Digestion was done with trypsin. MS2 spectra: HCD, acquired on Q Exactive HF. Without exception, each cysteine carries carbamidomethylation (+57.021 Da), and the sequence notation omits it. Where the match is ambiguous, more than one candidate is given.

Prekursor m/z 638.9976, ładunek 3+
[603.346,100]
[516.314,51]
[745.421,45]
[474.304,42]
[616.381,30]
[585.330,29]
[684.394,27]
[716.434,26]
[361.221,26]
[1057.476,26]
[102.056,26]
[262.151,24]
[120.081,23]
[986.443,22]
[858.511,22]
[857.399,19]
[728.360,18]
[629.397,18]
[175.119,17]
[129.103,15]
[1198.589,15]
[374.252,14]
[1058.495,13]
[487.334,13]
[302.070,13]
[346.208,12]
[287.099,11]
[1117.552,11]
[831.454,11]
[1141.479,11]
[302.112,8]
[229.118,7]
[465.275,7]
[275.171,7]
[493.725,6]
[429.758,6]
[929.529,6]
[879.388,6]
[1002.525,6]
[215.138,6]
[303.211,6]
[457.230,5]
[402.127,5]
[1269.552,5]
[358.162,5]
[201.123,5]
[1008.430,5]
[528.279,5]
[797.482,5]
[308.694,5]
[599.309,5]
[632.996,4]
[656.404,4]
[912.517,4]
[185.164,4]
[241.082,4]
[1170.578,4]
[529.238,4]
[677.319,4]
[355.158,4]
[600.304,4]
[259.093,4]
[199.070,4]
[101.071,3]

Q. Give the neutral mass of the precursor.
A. 1913.971 Da, obtained as 3 × (m/z − 1.00728).

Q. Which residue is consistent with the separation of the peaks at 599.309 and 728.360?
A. Observed 129.051, residue mass 129.043, matched to glutamate (E).

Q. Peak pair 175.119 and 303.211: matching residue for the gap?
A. The interval measures 128.092 and matches lysine (K), residue mass 128.095.

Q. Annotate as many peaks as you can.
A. 102.056 -> a1, 175.119 -> y1, 303.211 -> y2, 308.694 -> y5++, 374.252 -> y3, 429.758 -> y7++, 465.275 -> y8++, 487.334 -> y4, 493.725 -> b8++, 528.279 -> b4, 529.238 -> b9++, 599.309 -> b5, 616.381 -> y5, 632.996 -> precursor-H2O+++, 728.360 -> b6, 745.421 -> y6, 857.399 -> b7, 858.511 -> y7, 912.517 -> y8-NH3, 929.529 -> y8, 986.443 -> b8, 1057.476 -> b9, 1170.578 -> b10

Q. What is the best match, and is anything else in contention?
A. ERLEAEEEALEELAKR
Probability correct: 98%